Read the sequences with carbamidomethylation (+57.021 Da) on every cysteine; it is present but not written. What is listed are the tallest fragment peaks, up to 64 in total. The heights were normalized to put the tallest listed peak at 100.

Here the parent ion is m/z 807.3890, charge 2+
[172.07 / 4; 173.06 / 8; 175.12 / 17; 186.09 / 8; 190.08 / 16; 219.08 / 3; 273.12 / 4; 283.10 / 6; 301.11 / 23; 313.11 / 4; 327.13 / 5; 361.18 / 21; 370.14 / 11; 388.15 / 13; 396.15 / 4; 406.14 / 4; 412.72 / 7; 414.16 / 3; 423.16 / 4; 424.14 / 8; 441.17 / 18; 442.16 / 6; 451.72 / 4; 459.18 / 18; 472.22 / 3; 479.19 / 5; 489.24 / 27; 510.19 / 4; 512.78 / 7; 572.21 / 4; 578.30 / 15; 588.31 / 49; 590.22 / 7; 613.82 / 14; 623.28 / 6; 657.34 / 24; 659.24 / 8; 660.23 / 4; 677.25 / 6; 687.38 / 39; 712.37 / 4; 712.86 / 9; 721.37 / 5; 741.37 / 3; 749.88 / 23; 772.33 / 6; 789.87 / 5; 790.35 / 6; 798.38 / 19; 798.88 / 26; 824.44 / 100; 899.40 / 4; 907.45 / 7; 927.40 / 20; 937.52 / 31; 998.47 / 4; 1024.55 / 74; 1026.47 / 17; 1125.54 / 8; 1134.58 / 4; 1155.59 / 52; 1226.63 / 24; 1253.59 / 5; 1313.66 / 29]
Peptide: DGQSAMSIHVVQGER
Confidence: confident, 99%
Modified residues: none
Calculated mass: 1612.7628 Da
Cleavages seen: 13 of 14
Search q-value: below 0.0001
Order taken from the database: G13-E14
Matched peaks: 173.06 is b2, 175.12 is y1, 186.09 is int GQ, 219.08 is int MS, 273.12 is a3, 283.10 is b3-18, 301.11 is b3, 361.18 is y3, 370.14 is b4-18, 388.15 is b4, 412.72 is y7^2+, 441.17 is b5-18, 442.16 is b5-17, 459.18 is b5, 472.22 is y4-17, 489.24 is y4, 512.78 is y9^2+, 572.21 is b6-18, 578.30 is y10^2+, 588.31 is y5, 590.22 is b6, 613.82 is y11^2+, 657.34 is y12^2+, 659.24 is b7-18, 660.23 is b7-17, 677.25 is b7, 687.38 is y6, 712.37 is y13-18^2+, 712.86 is y13-17^2+, 721.37 is y13^2+, 741.37 is y14-17^2+, 749.88 is y14^2+, 772.33 is b8-18, 798.38 is precursor-18^2+, 798.88 is precursor-17^2+, 824.44 is y7, 899.40 is a9, 927.40 is b9, 937.52 is y8, 998.47 is a10, 1024.55 is y9, 1026.47 is b10, 1125.54 is b11, 1155.59 is y10, 1226.63 is y11, 1253.59 is b12, 1313.66 is y12

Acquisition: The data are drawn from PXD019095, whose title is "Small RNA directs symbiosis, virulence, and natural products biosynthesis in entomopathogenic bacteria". The biological source of the sample is Photorhabdus laumondii. Cell pellets lysed in deoxycholate buffer, reduced with TCEP, alkylated with chloroacetamide, trypsin digested, desalted on C18 spin columns; nanoLC C18 30 min gradient on Q Exactive Plus, label-free quantification. The digesting enzyme was trypsin.